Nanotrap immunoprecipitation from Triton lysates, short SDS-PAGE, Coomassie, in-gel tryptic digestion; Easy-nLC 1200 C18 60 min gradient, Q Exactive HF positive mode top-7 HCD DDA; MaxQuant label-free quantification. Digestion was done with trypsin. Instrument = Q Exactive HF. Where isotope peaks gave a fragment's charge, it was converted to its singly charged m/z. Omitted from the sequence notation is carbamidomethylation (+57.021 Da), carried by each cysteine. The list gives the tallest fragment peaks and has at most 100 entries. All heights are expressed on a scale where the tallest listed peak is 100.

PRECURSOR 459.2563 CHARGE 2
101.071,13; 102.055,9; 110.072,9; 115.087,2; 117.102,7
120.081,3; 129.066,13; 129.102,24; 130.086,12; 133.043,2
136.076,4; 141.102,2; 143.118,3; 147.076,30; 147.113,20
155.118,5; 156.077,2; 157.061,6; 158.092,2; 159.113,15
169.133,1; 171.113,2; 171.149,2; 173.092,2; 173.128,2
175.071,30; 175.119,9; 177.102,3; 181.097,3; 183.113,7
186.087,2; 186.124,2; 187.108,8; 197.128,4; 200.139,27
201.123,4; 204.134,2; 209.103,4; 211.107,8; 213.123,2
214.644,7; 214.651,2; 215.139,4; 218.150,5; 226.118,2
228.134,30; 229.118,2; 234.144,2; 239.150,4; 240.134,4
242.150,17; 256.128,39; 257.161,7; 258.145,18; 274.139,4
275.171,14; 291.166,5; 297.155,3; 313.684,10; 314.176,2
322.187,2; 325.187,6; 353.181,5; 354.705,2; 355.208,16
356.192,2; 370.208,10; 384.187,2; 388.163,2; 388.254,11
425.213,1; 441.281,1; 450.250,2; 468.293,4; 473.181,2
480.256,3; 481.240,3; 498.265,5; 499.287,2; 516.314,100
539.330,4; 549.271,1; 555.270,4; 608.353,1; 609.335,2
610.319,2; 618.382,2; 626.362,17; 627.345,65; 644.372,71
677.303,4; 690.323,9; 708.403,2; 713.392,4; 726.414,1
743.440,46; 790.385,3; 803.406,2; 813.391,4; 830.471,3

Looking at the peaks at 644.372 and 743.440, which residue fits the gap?
The gap is 99.068, which matches valine (V), residue mass 99.068.

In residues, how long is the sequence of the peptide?
It has 9 residues.

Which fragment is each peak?
147.113 (y1) | 275.171 (y2) | 388.254 (y3) | 516.314 (y5) | 644.372 (y6) | 743.440 (y7) | 830.471 (y8) | 175.071 (b2) | 274.139 (b3) | 129.102 (y1-H2O) | 130.086 (y1-NH3) | 257.161 (y2-H2O) | 258.145 (y2-NH3) | 441.281 (y4-H2O) | 499.287 (y5-NH3) | 627.345 (y6-NH3) | 314.176 (y6-NH3++) | 726.414 (y7-NH3) | 157.061 (b2-H2O) | 256.128 (b3-H2O) | 384.187 (b4-H2O) | 147.076 (a2) | 450.250 (precursor-H2O++) | 129.066 (int GA) | 158.092 (int QG-CO) | 159.113 (int SV-CO) | 186.087 (int QG) | 187.108 (int SV) | 200.139 (int VQ-CO) | 228.134 (int VQ) | 242.150 (int LQ) | 356.192 (int VQGA) | 370.208 (int QGAL) | 101.071 (immonium Q)

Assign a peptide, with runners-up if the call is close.
SSVQGALQK, 99%

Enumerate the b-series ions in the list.
b2 and b3.

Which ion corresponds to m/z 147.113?
The m/z 147.113 peak is y1, meaning the last residue (K), charge 1+.

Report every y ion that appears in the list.
y1, y2, y3, y5, y6, y7 and y8.